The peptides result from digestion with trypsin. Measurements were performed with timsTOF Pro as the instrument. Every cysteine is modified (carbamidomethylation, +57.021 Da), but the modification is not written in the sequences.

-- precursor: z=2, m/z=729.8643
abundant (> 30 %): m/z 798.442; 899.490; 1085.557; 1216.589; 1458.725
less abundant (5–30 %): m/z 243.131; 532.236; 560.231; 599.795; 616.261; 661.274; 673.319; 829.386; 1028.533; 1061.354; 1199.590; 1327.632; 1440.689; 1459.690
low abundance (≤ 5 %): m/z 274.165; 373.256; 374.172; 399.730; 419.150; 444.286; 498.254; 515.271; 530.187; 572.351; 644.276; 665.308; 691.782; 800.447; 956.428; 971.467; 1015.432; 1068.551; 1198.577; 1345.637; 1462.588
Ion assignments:
m/z 373.256: y3+ +VVR
m/z 444.286: y4+ +A
m/z 572.351: y5+ +Q
m/z 798.442: y7+ +PE
m/z 399.730: y7++
m/z 899.490: y8+ +T
m/z 1028.533: y9+ +E
m/z 1085.557: y10+ +G
m/z 1216.589: y11+ +M
m/z 1345.637: y12+ +E
m/z 673.319: y12++
m/z 243.131: b2+ +IE
m/z 374.172: b3+ +M
m/z 560.231: b5+ +GE
m/z 661.274: b6+ +T
m/z 1015.432: b9+ +PEQ
m/z 1068.551: y10-NH3+
m/z 1198.577: y11-H2O+
m/z 1199.590: y11-NH3+
m/z 599.795: y11-H2O++
m/z 1327.632: y12-H2O+
m/z 1458.725: precursor+
Interpretation: IEMGETPEQAVVR
Estimated probability: 99%
Competing matches: none
Modifications: none | Formula: C61H103N17O22S | Theoretical neutral mass: 1457.7184 Da | Share of listed intensity explained: 80% | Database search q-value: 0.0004 | Neutral mass: 1457.714 Da